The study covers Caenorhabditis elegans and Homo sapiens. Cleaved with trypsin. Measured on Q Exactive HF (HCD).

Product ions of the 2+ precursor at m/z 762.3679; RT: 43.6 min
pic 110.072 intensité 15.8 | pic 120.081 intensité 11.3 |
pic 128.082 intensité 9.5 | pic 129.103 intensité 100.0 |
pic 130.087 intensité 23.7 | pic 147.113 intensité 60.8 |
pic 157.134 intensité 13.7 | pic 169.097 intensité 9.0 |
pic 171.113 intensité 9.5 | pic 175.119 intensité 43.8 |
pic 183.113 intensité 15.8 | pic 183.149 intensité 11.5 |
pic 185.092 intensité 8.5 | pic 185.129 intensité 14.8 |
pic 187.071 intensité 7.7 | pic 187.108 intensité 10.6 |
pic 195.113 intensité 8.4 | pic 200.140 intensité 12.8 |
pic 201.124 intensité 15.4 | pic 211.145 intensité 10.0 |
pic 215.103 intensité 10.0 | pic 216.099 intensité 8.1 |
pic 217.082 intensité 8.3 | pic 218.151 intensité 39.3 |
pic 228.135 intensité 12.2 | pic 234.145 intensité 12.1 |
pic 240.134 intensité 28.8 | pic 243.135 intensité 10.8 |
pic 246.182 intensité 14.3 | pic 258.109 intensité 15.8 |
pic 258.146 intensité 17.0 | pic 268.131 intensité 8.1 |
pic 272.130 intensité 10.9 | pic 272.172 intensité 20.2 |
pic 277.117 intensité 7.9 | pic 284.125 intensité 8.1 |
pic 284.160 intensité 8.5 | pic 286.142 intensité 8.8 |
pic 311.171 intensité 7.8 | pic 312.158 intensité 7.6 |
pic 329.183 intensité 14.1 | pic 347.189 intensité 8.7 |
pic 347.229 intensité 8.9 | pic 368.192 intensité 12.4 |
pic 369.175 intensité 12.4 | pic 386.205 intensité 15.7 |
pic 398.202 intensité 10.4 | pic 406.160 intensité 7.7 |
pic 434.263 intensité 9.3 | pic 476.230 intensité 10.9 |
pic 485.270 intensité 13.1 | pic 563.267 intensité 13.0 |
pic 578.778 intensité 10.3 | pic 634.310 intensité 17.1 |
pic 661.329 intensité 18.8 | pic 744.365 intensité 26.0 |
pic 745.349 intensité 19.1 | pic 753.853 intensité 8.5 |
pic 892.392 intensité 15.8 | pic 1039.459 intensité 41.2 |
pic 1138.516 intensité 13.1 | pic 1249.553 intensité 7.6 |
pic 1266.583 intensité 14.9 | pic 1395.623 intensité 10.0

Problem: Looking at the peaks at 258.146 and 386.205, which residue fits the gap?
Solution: The observed gap, 128.059, agrees with the residue mass of glutamine (Q), 128.059.

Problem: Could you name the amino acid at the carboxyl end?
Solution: It is lysine (K).

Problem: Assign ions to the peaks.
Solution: y1 = 147.113, y2 = 218.151, y3 = 347.189, y4 = 476.230, y5 = 563.267, y6 = 634.310, y8 = 892.392, y9 = 1039.459, y10 = 1138.516, y11 = 1266.583, y12 = 1395.623, b2 = 258.146, b3 = 386.205, b4 = 485.270, y1-H2O = 129.103, y1-NH3 = 130.087, y2-H2O = 200.140, y2-NH3 = 201.124, y3-H2O = 329.183, y7-H2O = 745.349, y11-NH3 = 1249.553, b2-H2O = 240.134, b3-H2O = 368.192, b3-NH3 = 369.175, b6-NH3 = 744.365, precursor-NH3++ = 753.853, int(SE) = 217.082, int(QV) = 228.135, int(EQ) = 258.109, int(FE) = 277.117, int(FEE) = 406.160, imm F = 120.081

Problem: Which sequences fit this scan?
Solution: KEQVFEEASEEAK
Confidence: high, 99%
Other contenders: nothing close

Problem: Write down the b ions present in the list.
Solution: b2, b3 and b4.

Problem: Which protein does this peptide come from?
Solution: Pyr_redox_2 domain-containing protein (wah-1, Q9U229, Caenorhabditis elegans), residues 374 to 386; the same sequence is also encoded elsewhere (other genes: 1).